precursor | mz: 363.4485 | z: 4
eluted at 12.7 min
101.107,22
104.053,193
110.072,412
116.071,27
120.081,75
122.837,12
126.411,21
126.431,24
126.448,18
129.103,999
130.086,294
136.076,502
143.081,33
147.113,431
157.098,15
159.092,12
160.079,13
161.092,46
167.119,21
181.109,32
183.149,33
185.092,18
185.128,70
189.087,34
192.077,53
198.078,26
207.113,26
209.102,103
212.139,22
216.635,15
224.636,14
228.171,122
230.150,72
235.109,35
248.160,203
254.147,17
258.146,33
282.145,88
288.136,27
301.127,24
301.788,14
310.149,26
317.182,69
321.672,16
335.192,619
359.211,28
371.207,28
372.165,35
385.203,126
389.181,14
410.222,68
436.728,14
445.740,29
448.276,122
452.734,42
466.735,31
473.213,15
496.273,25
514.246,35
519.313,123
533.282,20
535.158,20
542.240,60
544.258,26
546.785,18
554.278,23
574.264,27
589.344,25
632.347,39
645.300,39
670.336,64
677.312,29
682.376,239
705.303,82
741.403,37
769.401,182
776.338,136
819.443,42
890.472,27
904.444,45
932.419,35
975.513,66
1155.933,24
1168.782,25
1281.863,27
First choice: VKMTTAHYAISTK
Estimated confidence: 99%
Other contenders: none close
Formula: C64H107N17O19S
Explained intensity: 78%
Cleavages seen: 10 of 12
Protein: General stress protein FMN-binding split barrel domain-containing protein (SMACR_00802, A0A8S8ZZU6)
Protein positions: 211-223
Measured neutral mass: 1449.765 Da
Peak assignments:
101.107	immonium K
104.053	immonium M
110.072	immonium H
116.071	y2-NH3++
129.103	y1-H2O
130.086	y1-NH3
136.076	immonium Y
147.113	y1
159.092	y3-H2O++
161.092	internal ST-CO
181.109	internal AH-CO
185.128	internal AI
189.087	internal ST
207.113	internal YA-CO
209.102	internal AH
228.171	b2
230.150	y2-H2O
235.109	internal YA
248.160	y2
301.127	internal HY
310.149	internal TAH
317.182	y3-H2O
335.192	y3
359.211	b3
372.165	internal AHY
385.203	b7++
410.222	y7++
445.740	y8++
448.276	y4
466.735	b8++
473.213	internal TAHY
519.313	y5
546.785	y10++
632.347	b6
682.376	y6
741.403	a7
769.401	b7
819.443	y7
890.472	y8

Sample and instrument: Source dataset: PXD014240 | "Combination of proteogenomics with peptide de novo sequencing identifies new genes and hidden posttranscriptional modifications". The origin of the sample is Sordaria macrospora. Sample details: strain: R19027 (wild type); genotype: wild type; genome: PRJNA391581; material: mycelium; time: 7 days; medium: BMM liquid medium; method: trypsin digestion, pH 8. Peptides were produced with trypsin as the protease.